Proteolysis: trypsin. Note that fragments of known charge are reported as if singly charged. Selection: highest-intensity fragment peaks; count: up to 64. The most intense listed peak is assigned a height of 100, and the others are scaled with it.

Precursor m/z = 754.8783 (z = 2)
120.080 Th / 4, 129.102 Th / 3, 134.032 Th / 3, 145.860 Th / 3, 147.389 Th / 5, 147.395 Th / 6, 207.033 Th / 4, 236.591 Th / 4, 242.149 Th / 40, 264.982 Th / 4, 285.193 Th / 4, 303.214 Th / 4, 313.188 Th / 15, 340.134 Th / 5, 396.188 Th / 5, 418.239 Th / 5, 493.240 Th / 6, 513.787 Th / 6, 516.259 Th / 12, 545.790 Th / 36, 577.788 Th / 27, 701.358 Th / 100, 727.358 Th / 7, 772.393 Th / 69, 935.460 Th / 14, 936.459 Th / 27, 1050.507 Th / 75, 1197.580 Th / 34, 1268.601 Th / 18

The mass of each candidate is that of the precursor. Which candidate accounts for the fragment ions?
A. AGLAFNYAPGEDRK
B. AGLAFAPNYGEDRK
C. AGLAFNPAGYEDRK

Candidate A, AGLAFNYAPGEDRK. Match counts for b and y ions: 7 for A, 4 for B and 5 for C.

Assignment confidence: confident, 99%
Ions assigned: y6+ at 701.358, y7+ at 772.393, b3+ at 242.149, b4+ at 313.188, y8+ at 935.460, y3+ at 418.239, a4+ at 285.193, F immonium at 120.080, y2+ at 303.214, y1-H2O+ at 129.102